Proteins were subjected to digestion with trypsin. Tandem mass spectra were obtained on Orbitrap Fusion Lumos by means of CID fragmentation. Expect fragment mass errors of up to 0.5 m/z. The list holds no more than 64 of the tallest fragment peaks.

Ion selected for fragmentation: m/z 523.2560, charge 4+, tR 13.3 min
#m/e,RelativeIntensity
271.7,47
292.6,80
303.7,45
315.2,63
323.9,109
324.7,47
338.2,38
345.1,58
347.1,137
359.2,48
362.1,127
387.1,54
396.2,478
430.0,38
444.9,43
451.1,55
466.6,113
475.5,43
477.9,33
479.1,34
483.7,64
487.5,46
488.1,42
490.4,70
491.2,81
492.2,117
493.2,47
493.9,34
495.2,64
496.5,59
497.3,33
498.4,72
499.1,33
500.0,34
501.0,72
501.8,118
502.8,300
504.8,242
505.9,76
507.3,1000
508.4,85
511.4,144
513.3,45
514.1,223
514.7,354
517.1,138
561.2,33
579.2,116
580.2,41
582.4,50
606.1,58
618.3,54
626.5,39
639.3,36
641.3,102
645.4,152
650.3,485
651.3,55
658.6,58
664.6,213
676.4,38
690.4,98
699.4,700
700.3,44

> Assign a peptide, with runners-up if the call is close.
(+229.16)-DM(+15.99)NSPTDRHPDGYLAR, probability 98%

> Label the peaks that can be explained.
359.2 → y3
466.6 → y12 3+ or b10 3+
492.2 → b2
493.2 → b2 M+1
504.8 → b11 3+
579.2 → y5
580.2 → y5 M+1
641.3 → b9-H2O 2+
650.3 → b9 2+

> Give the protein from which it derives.
SLIT-ROBO Rho GTPase-activating protein 1 (SRGAP1, Q7Z6B7), residues 832 to 847.

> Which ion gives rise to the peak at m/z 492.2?
The ion at m/z 492.2 is b2, corresponding to the first 2 residues (DM), charge 1+.

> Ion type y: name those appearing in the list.
y3 and y5.